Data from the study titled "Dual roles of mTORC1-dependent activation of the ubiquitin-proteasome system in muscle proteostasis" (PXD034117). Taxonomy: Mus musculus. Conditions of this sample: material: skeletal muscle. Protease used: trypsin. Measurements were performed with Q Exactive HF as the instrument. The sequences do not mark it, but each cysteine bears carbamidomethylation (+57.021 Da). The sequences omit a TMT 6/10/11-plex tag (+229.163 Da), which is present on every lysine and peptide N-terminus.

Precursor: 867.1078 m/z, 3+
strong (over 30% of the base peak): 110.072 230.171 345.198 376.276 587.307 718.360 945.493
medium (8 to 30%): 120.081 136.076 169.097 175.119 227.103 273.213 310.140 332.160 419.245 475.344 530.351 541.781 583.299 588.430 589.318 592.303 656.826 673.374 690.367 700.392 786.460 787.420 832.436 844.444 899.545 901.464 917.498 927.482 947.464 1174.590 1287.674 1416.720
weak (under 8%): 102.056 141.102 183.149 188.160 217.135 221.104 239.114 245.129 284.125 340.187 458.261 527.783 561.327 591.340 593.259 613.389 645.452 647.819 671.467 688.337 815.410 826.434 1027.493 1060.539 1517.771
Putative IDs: {"PMEISGTHTEINLDNAVEMIR": "99%"}
Mods: only the fixed ones
Chemical formula: C107[13C]4H184N29[15N]O37S2
Mass error: +1.2 ppm
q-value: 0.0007
Protein's organism: Mus musculus
Neutral mass: 2598.302 Da
Interpreted peaks:
| m/z | ion |
|---|---|
| 102.056 | immonium E |
| 110.072 | immonium H |
| 175.119 | y_1 |
| 221.104 | internal TH-H2O |
| 230.171 | cleaved tag |
| 239.114 | internal TH |
| 419.245 | y_3 |
| 458.261 | b_2 |
| 541.781 | b_8 2+ |
| 583.299 | b_9-H2O 2+ |
| 587.307 | b_3 |
| 592.303 | b_9 2+ |
| 647.819 | b_10-H2O 2+ |
| 656.826 | b_10 2+ |
| 700.392 | b_4 |
| 787.420 | b_5 |
| 815.410 | y_7-NH3 |
| 826.434 | b_6-H2O |
| 832.436 | y_7 |
| 844.444 | b_6 |
| 917.498 | a_7 |
| 927.482 | b_7-H2O |
| 945.493 | b_7 |
| 947.464 | y_8 |
| 1060.539 | y_9 |
| 1174.590 | y_10 |
| 1287.674 | y_11 |
| 1416.720 | y_12 |
| 1517.771 | y_13 |